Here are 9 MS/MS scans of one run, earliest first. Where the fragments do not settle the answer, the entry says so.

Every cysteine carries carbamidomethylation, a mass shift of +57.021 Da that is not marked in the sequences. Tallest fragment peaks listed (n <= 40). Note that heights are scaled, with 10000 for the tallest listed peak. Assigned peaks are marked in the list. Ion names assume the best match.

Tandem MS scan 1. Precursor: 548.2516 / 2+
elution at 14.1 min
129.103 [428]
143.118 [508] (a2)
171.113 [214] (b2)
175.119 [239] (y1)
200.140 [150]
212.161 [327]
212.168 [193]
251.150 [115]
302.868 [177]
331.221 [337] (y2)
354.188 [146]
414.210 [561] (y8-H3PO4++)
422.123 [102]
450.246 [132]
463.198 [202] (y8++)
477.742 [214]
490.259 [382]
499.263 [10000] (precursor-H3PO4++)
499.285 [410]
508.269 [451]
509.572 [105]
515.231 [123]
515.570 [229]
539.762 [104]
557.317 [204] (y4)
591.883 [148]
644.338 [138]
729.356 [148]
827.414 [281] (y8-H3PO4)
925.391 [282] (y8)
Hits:
1) AVS[Phospho]GGSPERR (confidence 0.55)
2) AVSGGS[Phospho]PERR (confidence 0.40)
The fragments leave the site open.
Neutral mass: 1094.489 Da

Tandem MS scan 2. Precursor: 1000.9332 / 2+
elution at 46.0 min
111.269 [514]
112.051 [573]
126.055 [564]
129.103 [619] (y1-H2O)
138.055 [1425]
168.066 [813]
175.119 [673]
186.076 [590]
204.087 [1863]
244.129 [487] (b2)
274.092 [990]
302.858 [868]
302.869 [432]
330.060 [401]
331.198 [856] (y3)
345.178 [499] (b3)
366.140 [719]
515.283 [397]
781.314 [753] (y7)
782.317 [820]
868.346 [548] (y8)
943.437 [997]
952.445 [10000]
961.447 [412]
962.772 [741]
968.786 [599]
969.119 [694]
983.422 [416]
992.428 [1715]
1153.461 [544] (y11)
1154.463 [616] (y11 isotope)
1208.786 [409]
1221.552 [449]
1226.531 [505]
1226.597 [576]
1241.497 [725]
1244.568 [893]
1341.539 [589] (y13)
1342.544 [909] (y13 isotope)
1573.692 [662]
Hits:
1) DKTESVTSGPMSPEGS[Phospho]PSK (confidence 0.85)
2) anything else (confidence 0.15)
Modified residues: phosphorylation on S16 | Mass error: +3.6 ppm | Neutral mass: 1999.852 Da

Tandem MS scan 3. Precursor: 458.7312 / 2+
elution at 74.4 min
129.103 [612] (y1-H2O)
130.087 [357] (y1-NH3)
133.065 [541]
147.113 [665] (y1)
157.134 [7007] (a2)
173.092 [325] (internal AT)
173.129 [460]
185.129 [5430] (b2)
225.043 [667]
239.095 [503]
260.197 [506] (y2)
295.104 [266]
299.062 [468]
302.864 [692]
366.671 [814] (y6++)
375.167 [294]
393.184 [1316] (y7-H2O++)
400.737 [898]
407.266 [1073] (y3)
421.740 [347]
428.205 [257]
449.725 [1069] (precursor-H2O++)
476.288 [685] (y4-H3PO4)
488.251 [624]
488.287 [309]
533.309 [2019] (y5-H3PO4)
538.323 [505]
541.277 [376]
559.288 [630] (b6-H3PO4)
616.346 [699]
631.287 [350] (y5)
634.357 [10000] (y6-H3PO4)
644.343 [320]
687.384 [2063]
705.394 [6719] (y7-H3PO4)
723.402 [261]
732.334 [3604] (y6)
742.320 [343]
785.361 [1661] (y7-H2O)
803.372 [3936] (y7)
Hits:
1) IATGS[Phospho]FLK (confidence 0.99)
Modified residues: phosphorylation on S5 | Mass error: +1.3 ppm | Neutral mass: 915.448 Da

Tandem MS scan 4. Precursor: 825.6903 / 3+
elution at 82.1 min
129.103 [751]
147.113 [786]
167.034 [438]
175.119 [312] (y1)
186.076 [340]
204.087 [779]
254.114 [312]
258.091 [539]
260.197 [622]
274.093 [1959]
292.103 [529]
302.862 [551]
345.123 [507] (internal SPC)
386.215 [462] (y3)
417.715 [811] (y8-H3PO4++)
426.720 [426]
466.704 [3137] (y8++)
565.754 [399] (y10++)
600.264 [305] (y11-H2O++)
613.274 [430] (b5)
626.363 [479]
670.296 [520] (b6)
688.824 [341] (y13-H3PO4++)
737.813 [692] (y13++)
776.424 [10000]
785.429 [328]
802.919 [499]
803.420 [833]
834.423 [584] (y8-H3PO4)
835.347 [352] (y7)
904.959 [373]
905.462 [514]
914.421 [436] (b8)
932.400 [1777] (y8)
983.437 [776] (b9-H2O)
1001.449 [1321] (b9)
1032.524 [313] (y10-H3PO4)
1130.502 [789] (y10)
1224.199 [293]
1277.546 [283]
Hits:
1) EHFQAGPFSPCSPTPPGQS[Phospho]PNR (confidence 0.90)
Modified residues: phosphorylation on S19 | Mass error: +0.7 ppm | Neutral mass: 2474.049 Da

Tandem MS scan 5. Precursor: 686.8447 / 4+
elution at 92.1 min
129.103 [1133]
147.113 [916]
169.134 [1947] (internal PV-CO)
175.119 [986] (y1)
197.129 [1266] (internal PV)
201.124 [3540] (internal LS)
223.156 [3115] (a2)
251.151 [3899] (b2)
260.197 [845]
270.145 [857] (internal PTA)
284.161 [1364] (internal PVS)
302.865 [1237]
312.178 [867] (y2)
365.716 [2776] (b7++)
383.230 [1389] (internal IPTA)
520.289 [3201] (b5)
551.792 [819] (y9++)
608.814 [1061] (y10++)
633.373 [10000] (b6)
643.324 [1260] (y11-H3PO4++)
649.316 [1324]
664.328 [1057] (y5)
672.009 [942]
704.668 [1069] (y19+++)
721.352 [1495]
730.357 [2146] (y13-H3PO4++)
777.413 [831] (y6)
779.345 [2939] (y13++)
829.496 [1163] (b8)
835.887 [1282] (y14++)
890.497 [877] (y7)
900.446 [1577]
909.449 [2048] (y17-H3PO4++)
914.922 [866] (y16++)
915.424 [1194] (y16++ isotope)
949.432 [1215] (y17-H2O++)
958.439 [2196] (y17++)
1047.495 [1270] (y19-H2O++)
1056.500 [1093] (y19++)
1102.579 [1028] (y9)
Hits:
1) HIPTALPVSGTLSSS[Phospho]NPDLLQSHHR (confidence 0.80)
2) HIPTALPVSGTLSS[Phospho]SNPDLLQSHHR (confidence 0.10)
3) HIPTALPVSGTLS[Phospho]SSNPDLLQSHHR (confidence 0.05)
The fragments leave the site open.
Neutral mass: 2743.350 Da

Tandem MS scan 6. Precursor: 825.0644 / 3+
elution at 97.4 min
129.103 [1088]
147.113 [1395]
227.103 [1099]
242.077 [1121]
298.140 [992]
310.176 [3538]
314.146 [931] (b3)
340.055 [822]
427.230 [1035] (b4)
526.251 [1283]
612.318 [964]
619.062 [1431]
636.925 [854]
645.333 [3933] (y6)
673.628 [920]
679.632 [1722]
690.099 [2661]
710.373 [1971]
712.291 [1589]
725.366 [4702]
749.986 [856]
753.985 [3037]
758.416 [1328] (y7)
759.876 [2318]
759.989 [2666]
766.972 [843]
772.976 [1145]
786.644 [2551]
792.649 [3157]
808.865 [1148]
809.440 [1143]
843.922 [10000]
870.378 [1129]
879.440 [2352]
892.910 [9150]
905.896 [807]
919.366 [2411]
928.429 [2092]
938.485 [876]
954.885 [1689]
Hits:
1) AQNLPQS[Phospho]PENTDLQVIPGSQTR (confidence 0.50)
2) AQNLPQSPENT[Phospho]DLQVIPGSQTR (confidence 0.05)
3) anything else (confidence 0.45)
The fragments leave the site open.
Neutral mass: 2472.171 Da

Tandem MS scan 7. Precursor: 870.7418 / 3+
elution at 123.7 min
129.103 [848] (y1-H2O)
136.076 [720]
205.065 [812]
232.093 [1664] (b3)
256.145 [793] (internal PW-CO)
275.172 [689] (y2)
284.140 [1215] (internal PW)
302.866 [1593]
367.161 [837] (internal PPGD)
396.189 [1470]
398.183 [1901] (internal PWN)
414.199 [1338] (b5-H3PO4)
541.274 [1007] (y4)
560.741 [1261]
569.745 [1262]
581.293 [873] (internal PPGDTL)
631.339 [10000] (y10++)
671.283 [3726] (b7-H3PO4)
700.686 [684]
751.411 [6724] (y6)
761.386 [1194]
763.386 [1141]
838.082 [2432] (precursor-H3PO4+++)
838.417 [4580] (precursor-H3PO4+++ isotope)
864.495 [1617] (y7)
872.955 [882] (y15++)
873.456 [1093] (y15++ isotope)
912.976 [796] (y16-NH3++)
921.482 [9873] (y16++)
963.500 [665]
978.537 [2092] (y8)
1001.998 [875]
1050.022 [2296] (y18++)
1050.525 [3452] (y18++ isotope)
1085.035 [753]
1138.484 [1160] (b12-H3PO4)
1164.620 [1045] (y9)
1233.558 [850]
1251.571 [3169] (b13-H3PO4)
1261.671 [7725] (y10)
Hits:
1) SGSLS[Phospho]PCPPGDTLPWNLPLHEQK (confidence 0.95)
Modified residues: phosphorylation on S5 | Mass error: +1.9 ppm | Neutral mass: 2609.204 Da

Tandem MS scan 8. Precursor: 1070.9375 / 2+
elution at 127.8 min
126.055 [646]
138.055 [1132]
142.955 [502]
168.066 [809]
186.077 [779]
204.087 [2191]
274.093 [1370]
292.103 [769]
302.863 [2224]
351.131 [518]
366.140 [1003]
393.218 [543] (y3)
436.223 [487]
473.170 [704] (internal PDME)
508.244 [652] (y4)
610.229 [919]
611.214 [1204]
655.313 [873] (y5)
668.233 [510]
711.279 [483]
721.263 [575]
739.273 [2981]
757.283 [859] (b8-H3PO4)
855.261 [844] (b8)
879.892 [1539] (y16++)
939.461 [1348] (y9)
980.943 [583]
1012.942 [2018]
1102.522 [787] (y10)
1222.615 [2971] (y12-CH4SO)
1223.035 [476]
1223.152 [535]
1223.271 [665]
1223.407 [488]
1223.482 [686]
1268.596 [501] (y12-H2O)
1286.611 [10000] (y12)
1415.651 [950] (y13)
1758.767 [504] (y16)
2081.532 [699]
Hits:
1) GASS[Phospho]PDMEPSYGGGLFDM[Oxidation]VK (confidence 0.70)
2) GAS[Phospho]SPDMEPSYGGGLFDM[Oxidation]VK (confidence 0.20)
The fragments leave the site open.
Neutral mass: 2139.860 Da

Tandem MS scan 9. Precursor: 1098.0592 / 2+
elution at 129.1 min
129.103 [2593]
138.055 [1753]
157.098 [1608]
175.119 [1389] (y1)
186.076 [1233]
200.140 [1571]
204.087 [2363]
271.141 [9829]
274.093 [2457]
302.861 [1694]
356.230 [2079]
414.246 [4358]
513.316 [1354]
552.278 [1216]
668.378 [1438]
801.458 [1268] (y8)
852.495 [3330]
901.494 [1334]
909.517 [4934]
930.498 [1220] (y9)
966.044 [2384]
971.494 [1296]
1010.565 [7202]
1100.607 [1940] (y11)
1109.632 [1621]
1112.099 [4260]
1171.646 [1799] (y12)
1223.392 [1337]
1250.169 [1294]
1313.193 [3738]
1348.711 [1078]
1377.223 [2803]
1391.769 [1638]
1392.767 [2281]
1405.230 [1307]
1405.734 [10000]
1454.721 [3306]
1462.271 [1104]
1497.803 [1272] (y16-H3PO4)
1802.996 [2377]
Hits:
1) AGSATVLS[Phospho]GSIAGLEGGSQLALR (confidence 0.55)
2) AGSATVLSGS[Phospho]IAGLEGGSQLALR (confidence 0.20)
3) AGSAT[Phospho]VLSGSIAGLEGGSQLALR (confidence 0.10)
4) anything else (confidence 0.15)
The fragments leave the site open.
Neutral mass: 2194.104 Da

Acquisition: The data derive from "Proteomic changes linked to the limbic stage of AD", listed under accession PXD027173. Origin (species): Homo sapiens. Postmortem brain regions affected in the limbic stage of Alzheimer's disease (Braak III-IV) were compared with control brains by global proteomics, acetylation stoichiometry and phosphoproteomics. The regions are total hippocampus, CA1, entorhinal cortex and perirhinal cortex. Only 7 runs are deposited here, all from Alzheimer's disease tissue, mostly phosphoproteome runs. Experimental condition: material: brain tissue, entorhinal cortex; clinical group: Alzheimer's disease (Braak stage III-IV); extract: Fe(III)-IMAC phosphopeptide enrichment. Protein cleavage by trypsin. Run on Q Exactive HF, fragmented with HCD.